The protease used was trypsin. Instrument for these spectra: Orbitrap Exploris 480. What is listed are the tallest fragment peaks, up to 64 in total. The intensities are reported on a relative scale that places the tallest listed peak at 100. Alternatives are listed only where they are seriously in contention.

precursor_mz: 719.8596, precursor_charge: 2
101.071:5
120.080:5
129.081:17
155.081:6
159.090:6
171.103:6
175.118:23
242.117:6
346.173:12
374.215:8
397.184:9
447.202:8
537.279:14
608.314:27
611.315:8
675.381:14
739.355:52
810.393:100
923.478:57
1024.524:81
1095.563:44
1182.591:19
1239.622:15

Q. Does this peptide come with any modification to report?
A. No modification to report.

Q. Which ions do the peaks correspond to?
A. 175.118 [y1] | 374.215 [y4] | 537.279 [y5] | 608.314 [y6] | 739.355 [y7] | 810.393 [y8] | 923.478 [y9] | 1024.524 [y10] | 1095.563 [y11] | 1182.591 [y12] | 1239.622 [y13] | 397.184 [b6-H2O] | 611.315 [b8-H2O] | 101.071 [a2]

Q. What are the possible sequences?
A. AGAGSATLAMAYAGAR, 99%

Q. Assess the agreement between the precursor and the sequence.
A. The calculated m/z equals 719.8590; accordingly, the error equals +0.8 ppm.

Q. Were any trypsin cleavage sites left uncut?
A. No, none.

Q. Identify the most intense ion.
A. The ion y8 accounts for m/z 810.393: the last 8 residues (AMAYAGAR), charge 1+.